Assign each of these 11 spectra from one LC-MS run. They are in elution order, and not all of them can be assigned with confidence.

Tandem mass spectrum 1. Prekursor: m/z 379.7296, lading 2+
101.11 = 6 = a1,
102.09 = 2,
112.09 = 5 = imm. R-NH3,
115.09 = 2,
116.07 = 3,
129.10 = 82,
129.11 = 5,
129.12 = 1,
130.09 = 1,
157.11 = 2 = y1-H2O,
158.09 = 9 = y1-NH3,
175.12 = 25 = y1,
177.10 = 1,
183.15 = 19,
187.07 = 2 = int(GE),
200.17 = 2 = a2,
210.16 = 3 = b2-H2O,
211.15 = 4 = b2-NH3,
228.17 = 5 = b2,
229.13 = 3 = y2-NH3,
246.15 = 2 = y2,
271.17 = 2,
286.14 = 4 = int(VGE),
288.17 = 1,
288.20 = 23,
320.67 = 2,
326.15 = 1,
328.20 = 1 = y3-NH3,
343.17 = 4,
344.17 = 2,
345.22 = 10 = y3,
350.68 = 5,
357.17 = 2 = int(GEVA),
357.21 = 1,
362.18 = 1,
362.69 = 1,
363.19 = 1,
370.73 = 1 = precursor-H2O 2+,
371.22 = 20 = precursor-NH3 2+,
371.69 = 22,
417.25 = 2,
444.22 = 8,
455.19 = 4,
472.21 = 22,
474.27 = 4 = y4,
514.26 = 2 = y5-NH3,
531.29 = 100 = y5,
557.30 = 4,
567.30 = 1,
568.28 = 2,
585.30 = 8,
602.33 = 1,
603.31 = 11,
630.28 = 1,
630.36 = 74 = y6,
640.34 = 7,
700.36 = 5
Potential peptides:
1. KVGEVAR | 99%
PTMs: none
Formula: C32H59N11O10
Mass error: +0.0 ppm
Measured neutral mass: 757.445 Da

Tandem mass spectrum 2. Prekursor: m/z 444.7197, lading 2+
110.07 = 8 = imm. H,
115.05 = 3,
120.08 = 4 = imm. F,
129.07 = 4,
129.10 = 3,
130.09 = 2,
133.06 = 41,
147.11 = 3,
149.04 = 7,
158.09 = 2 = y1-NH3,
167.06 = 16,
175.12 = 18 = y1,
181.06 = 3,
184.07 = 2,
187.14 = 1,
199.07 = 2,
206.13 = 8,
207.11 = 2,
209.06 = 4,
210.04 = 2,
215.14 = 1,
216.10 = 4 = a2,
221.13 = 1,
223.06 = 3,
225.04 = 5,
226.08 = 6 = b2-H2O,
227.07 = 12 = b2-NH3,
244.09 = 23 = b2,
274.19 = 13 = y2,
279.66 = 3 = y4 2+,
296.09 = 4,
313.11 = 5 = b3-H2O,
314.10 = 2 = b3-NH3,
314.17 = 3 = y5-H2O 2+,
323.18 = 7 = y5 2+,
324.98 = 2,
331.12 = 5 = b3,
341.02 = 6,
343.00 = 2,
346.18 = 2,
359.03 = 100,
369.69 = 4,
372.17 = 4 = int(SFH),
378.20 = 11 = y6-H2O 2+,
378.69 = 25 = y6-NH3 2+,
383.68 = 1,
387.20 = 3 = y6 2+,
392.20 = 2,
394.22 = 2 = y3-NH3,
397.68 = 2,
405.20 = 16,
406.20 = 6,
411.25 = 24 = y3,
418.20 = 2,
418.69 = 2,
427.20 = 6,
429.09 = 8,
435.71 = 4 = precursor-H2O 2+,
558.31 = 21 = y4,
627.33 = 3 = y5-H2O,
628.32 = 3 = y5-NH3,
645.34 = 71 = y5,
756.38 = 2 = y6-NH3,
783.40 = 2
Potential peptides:
1. DQSFHVR | 99%
PTMs: none
Formula: C38H57N13O12
Mass error: -0.1 ppm
Measured neutral mass: 887.425 Da

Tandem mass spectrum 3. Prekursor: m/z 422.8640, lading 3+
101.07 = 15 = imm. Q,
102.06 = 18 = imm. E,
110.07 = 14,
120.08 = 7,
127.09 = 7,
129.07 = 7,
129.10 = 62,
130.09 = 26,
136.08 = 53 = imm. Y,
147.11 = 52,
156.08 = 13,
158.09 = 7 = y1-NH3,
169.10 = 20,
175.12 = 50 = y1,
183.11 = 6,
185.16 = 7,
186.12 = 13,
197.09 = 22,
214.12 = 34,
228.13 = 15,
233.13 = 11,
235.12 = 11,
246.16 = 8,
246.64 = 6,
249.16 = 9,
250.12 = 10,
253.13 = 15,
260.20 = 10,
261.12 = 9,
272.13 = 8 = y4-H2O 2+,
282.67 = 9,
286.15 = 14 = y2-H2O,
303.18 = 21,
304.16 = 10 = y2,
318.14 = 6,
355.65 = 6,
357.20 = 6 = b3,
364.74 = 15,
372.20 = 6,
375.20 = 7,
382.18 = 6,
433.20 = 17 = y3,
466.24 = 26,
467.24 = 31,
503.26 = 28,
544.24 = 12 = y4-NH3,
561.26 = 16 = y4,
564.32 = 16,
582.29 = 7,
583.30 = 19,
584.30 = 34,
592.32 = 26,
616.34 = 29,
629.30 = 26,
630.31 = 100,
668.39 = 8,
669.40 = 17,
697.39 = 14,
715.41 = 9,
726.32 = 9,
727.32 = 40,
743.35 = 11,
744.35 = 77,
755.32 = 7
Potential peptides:
1. KMPYGEQEER | 99%
PTMs: none
Formula: C53H83N15O19S
Mass error: -0.7 ppm
Measured neutral mass: 1265.570 Da

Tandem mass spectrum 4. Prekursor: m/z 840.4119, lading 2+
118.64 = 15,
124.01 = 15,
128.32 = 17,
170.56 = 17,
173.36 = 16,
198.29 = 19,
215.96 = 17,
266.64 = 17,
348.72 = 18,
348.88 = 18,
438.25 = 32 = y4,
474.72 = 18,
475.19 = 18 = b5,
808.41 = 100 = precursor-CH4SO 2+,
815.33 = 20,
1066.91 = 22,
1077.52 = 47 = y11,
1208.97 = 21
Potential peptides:
1. M[Oxidation]AQGAKPGEGGELPGHK | 60%
Measured neutral mass: 1678.809 Da

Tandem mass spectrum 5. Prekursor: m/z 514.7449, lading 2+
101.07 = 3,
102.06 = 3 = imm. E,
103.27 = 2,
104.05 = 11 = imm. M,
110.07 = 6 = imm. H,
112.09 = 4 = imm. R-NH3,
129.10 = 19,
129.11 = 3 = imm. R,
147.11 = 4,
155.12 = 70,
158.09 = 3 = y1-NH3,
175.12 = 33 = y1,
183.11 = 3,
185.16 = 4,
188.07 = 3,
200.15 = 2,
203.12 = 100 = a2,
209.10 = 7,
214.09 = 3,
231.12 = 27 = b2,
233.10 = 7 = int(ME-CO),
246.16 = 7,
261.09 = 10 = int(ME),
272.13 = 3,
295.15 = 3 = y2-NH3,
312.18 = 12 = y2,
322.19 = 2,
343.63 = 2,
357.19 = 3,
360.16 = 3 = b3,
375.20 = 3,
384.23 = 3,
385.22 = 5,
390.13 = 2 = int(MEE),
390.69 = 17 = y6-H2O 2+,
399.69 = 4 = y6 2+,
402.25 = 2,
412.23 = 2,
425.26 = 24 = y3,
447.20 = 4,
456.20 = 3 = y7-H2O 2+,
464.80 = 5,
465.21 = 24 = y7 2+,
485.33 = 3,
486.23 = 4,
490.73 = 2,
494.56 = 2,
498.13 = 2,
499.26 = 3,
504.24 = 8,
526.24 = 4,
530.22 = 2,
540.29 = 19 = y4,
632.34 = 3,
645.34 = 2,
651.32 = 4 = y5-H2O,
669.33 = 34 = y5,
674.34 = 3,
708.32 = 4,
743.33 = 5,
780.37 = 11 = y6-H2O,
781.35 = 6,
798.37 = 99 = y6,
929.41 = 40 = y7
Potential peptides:
1. VMEEDLHR | 99%
PTMs: none
Formula: C42H69N13O15S
Mass error: -0.4 ppm
Measured neutral mass: 1027.475 Da

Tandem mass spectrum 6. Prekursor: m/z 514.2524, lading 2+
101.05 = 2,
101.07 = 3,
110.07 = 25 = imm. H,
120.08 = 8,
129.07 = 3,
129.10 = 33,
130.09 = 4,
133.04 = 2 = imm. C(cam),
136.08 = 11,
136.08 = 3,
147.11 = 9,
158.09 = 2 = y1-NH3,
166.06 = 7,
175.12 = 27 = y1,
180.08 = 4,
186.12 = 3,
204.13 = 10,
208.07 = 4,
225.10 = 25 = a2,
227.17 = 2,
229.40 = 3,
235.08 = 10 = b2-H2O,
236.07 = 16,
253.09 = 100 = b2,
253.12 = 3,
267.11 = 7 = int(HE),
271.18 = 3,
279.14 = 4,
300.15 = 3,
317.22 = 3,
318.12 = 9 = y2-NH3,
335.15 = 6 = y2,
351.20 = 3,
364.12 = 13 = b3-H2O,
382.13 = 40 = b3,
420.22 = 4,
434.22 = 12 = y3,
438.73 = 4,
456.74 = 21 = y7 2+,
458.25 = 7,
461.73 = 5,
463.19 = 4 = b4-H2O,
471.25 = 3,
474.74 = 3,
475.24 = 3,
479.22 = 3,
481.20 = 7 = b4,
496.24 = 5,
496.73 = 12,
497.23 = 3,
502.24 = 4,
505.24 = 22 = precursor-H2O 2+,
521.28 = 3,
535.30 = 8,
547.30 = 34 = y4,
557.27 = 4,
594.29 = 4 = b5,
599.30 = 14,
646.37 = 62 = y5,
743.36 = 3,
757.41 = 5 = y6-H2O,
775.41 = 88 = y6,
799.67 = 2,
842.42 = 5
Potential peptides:
1. DHEVLVC[Carbamidomethyl]R | 99%
PTMs: carbamidomethylation on C7
Formula: C42H70N14O14S
Mass error: -1.4 ppm
Measured neutral mass: 1026.490 Da

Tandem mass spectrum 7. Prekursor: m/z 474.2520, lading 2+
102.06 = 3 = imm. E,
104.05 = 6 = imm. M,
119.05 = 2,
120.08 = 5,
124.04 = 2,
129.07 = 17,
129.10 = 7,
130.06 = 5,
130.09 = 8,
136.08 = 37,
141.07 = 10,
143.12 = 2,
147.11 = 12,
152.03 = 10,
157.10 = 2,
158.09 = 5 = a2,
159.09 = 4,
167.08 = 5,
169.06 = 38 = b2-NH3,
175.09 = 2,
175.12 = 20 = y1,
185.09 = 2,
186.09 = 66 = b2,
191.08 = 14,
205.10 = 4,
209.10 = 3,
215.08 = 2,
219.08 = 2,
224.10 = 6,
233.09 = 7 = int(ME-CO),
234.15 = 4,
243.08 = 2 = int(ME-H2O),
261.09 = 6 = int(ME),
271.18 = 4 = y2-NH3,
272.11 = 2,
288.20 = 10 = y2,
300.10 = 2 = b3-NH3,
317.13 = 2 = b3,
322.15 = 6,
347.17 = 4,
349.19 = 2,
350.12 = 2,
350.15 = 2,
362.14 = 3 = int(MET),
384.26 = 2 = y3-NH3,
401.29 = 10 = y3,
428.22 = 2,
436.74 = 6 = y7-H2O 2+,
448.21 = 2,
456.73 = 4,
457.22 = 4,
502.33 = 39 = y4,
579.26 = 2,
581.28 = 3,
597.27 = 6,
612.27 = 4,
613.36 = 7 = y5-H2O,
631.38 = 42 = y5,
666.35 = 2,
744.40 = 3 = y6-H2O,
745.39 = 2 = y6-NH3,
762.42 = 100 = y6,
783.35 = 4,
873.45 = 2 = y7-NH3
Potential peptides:
1. GQMETLLR | 99%
PTMs: none
Formula: C39H70N12O13S
Mass error: -1.2 ppm
Measured neutral mass: 946.489 Da

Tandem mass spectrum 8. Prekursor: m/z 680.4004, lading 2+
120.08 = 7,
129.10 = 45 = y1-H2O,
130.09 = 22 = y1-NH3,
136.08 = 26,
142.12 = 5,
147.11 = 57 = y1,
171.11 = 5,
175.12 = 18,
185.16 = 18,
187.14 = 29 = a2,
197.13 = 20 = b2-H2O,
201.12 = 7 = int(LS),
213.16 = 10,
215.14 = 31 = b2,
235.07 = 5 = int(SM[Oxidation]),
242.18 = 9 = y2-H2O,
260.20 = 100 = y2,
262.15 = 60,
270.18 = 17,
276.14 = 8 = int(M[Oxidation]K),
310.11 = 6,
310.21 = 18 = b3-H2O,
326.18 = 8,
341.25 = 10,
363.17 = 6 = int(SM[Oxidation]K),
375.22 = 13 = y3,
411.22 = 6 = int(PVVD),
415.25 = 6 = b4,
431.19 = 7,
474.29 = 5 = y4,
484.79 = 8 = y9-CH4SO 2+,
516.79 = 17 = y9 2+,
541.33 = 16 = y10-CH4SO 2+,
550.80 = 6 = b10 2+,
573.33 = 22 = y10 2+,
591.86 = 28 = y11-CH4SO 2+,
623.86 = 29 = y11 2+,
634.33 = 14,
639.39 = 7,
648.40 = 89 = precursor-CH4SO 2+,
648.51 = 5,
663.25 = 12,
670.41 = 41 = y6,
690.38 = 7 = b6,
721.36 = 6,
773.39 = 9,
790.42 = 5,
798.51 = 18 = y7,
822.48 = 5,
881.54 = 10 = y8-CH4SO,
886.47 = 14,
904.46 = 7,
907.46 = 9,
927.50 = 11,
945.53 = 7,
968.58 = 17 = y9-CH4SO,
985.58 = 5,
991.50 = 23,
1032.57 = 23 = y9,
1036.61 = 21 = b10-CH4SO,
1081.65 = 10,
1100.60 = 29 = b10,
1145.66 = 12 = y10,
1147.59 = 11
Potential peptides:
1. ITLSM[Oxidation]KPVVDIK | 99%
PTMs: oxidation on M5
Formula: C61H110N14O18S
Mass error: +1.4 ppm
Measured neutral mass: 1358.786 Da

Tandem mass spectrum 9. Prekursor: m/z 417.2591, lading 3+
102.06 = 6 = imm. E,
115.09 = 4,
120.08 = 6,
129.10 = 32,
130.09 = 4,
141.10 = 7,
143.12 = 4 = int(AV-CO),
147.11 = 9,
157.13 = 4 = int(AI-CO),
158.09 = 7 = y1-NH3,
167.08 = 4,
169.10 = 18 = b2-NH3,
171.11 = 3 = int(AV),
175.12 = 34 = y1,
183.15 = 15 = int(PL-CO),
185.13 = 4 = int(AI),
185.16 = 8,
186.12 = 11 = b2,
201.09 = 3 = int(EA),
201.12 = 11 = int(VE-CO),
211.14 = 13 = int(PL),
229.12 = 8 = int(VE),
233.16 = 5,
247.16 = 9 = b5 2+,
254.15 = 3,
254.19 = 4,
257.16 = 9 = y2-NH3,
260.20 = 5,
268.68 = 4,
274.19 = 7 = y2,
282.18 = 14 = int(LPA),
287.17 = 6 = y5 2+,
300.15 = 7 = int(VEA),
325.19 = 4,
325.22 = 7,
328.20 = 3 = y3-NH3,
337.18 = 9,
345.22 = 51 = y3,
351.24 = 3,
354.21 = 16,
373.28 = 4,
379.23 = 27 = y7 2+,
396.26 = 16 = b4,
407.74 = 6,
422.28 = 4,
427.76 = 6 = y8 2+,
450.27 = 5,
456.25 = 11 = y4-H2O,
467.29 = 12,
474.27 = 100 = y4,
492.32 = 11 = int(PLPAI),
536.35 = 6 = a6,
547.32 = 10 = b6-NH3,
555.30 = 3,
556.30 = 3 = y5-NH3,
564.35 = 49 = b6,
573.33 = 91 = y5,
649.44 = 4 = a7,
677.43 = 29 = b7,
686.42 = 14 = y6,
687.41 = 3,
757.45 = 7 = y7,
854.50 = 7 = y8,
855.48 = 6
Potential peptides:
1. GKPLPAIVEAVR | 98%
PTMs: none
Formula: C57H100N16O15
Mass error: +0.1 ppm
Measured neutral mass: 1248.755 Da

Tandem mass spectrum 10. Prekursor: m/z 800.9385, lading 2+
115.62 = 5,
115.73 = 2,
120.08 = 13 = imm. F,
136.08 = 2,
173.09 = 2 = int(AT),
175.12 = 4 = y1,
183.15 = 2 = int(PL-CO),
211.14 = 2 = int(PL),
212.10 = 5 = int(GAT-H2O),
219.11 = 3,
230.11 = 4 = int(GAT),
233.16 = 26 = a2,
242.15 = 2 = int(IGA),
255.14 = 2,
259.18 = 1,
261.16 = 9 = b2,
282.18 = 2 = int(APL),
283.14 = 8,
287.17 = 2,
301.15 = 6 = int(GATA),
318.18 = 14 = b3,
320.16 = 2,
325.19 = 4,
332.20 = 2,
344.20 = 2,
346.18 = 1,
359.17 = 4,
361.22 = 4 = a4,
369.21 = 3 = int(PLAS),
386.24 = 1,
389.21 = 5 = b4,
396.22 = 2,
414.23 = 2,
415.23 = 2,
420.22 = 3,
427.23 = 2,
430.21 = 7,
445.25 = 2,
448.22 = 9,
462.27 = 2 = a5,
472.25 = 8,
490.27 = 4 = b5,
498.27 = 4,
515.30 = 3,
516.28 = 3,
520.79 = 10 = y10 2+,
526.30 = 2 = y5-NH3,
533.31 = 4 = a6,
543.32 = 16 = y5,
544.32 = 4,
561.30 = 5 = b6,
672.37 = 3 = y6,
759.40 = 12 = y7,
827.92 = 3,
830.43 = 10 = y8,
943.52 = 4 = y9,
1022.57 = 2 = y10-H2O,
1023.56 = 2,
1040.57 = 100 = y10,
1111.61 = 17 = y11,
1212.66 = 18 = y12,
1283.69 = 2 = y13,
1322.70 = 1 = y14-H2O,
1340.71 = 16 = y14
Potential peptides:
1. FIGATAPLASEPGTIR | 99%
PTMs: none
Formula: C72H117N19O22
Mass error: +0.2 ppm
Measured neutral mass: 1599.862 Da

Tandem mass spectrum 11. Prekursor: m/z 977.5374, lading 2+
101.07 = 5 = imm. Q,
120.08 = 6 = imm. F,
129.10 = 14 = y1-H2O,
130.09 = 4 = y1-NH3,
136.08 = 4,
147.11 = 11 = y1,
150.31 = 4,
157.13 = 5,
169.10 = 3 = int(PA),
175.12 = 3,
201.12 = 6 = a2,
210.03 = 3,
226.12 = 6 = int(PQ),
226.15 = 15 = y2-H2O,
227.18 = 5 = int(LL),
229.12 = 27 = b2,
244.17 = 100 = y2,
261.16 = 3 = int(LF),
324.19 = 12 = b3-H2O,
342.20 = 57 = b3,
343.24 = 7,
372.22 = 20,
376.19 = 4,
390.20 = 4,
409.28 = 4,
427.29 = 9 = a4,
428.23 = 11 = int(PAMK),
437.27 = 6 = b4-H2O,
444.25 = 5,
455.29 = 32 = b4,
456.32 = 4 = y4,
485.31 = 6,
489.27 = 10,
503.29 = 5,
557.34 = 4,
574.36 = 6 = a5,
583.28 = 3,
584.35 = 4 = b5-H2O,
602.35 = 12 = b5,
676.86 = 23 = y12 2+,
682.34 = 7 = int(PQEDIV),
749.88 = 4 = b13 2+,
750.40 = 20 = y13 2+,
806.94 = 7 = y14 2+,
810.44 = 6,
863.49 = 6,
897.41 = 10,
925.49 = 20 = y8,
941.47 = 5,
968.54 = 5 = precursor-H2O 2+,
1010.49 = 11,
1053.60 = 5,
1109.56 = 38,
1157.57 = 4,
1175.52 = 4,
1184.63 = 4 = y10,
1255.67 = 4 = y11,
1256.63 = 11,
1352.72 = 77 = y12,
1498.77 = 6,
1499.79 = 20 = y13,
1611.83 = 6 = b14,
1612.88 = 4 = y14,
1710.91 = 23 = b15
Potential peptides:
1. EVLLFPAMKPQEDIVPK | 99%
PTMs: none
Formula: C91H148N20O25S
Mass error: -2.2 ppm
Measured neutral mass: 1953.060 Da

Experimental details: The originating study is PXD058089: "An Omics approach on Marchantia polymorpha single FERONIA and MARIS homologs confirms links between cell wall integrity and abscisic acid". Source species: Marchantia polymorpha. Experimental condition: run type: fraction series; material: thallus with rhizoids; pooled conditions: Tak-1, Tak-2, Mpfer-1, Mpmri-1; extract: strong cation exchange fractionation; fraction: SCX fraction 8. Peptides were generated by digestion with trypsin. Peptides were fragmented with HCD and the spectra were recorded on Q Exactive Plus.